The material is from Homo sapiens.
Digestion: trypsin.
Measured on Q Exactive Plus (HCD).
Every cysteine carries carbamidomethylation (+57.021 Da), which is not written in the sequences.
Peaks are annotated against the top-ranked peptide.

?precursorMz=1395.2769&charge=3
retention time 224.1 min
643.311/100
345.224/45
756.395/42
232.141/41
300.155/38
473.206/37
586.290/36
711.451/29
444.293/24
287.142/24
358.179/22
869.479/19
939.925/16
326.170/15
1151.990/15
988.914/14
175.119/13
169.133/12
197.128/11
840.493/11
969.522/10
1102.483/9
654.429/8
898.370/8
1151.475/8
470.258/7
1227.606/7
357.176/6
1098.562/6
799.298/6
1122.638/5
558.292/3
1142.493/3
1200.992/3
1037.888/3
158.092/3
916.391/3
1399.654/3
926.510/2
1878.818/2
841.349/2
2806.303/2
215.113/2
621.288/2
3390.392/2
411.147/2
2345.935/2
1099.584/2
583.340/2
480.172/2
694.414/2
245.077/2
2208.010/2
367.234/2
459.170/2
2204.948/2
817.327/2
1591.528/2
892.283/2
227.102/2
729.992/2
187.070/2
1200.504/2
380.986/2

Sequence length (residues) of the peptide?
Length: 38 residues.

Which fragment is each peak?
175.119	y(1)+
232.141	y(2)+
345.224	y(3)+
444.293	y(4)+
654.429	y(6)+
711.451	y(7)+
840.493	y(8)+
841.349	y(15)++
1037.888	y(18)++
287.142	b(2)+
358.179	b(3)+
473.206	b(4)+
586.290	b(5)+
643.311	b(6)+
756.395	b(7)+
869.479	b(8)+
158.092	y(1)-NH3+
215.113	y(2)-NH3+
988.914	y(18)-H3PO4++
558.292	a(5)+
169.133	internal VP-CO
187.070	internal AD
197.128	internal VP
227.102	internal EP
245.077	internal ED
300.155	internal LAD
326.170	internal EVP
357.176	internal ADLG
367.234	internal GPIV
459.170	internal DDEV

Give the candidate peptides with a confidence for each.
[Acetyl]-MLADLGLIGTIGEDDEVPVEPES[Phospho]DS[Phospho]GDEEEEGPIVLGR
Confidence in the match: 95%